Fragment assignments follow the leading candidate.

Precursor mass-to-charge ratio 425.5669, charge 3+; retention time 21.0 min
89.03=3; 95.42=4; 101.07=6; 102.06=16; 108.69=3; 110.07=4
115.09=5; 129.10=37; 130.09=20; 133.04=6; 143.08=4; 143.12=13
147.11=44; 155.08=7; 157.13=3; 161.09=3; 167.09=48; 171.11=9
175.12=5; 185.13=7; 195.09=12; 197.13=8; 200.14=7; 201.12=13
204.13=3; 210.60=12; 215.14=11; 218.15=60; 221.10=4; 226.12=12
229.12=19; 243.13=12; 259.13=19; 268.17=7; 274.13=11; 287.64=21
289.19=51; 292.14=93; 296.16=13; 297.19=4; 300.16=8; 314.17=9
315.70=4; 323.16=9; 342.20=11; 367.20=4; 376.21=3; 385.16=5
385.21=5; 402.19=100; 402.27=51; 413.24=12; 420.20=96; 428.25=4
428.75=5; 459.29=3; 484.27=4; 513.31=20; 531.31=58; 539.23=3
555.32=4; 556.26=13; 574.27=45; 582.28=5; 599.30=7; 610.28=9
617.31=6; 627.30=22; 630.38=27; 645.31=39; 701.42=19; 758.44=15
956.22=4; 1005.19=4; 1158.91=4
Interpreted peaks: {"101.07": "immonium Q", "102.06": "immonium E", "110.07": "immonium H", "115.09": "int(AA-CO)", "129.10": "y1-H2O", "130.09": "y1-NH3", "143.08": "int(AA)", "143.12": "int(AV-CO)", "147.11": "y1", "155.08": "int(PG)", "157.13": "int(LA-CO)", "167.09": "a1", "171.11": "int(AV)", "185.13": "int(LA)", "195.09": "b1", "200.14": "y2-H2O", "201.12": "y2-NH3", "210.60": "b3^2", "215.14": "int(EL-CO)", "218.15": "y2", "226.12": "int(PQ)", "229.12": "int(VE)", "243.13": "int(EL)", "259.13": "b4^2", "274.13": "b2-H2O", "287.64": "b5^2", "289.19": "y3", "292.14": "b2", "296.16": "int(ELA-H2O)", "300.16": "int(AVE)", "314.17": "int(ELA)", "315.70": "y6^2", "323.16": "b6^2", "342.20": "int(VEL)", "385.21": "int(ELAA)", "402.19": "b3-H2O", "402.27": "y4", "413.24": "int(AVEL)", "420.20": "b3", "428.25": "y9^2", "513.31": "y5-H2O", "531.31": "y5", "556.26": "b5-H2O", "574.27": "b5", "617.31": "a6", "627.30": "b6-H2O", "630.38": "y6", "645.31": "b6", "701.42": "y7", "758.44": "y8"}
Putative peptide: [Carbamidomethyl]-HPQPGAVELAAK
Certainty: moderate, 80%
Other contenders: H[Carbamidomethyl]PQPGAVELAAK, very low, 10%
The site of the modification is ambiguous.
From protein: Multifunctional protein CAD (CAD, P27708)
Location: 2025-2036
Protein's organism: Homo sapiens
Observed mass: 1273.679 Da

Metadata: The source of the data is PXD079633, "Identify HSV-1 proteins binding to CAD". Organism(s): Homo sapiens. Sample conditions: strain: HEK293T; material: cell lysate; genotype: overexpression of Flag-tagged CAD; treatment: HSV-1 infection. Digestion enzyme: trypsin. Acquired on Q Exactive with HCD.